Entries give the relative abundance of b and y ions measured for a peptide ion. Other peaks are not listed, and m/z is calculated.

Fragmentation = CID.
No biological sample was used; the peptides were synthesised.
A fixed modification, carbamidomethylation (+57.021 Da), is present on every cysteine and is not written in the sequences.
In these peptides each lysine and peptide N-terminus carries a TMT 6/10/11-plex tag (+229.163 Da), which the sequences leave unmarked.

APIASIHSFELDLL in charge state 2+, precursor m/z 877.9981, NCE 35
'301.207': 2 b1; '460.282': 6 b7^2+; '473.297': 1 y4
'503.798': 5 b8^2+; '511.344': 3 b3; '577.332': 1 b9^2+
'582.381': 3 b4; '587.311': 1 y10^2+; '641.853': 24 b10^2+
'669.413': 4 b5; '698.395': 18 b11^2+; '755.909': 100 b12^2+
'782.497': 9 b6; '812.451': 39 b13^2+; '836.440': 2 y7
'919.556': 6 b7; '973.499': 4 y8; '1006.588': 4 b8
'1153.657': 2 b9; '1454.789': 2 y13

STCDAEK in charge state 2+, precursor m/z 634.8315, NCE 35
'317.202': 7 b1; '376.276': 35 y1; '418.250': 4 b2
'426.210': 1 y5^2+; '505.318': 13 y2; '576.355': 89 y3
'578.281': 7 b3; '691.382': 5 y4; '693.307': 100 b4
'764.345': 4 b5; '851.413': 9 y5; '893.387': 27 b6
'952.461': 14 y6

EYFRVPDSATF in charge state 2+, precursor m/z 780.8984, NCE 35
'267.134': 2 y2; '359.213': 7 b1; '462.761': 3 b5^2+
'511.287': 2 b6^2+; '520.264': 6 y9^2+; '522.276': 4 b2
'568.801': 100 b7^2+; '601.796': 2 y10^2+; '612.317': 8 b8^2+
'637.283': 6 y6; '647.835': 12 b9^2+; '669.345': 3 b3
'698.359': 35 b10^2+; '736.351': 4 y7; '825.446': 7 b4
'892.452': 2 y8; '924.514': 5 b5; '1039.521': 5 y9
'1136.594': 1 b7; '1202.584': 7 y10; '1223.626': 1 b8
'1294.663': 2 b9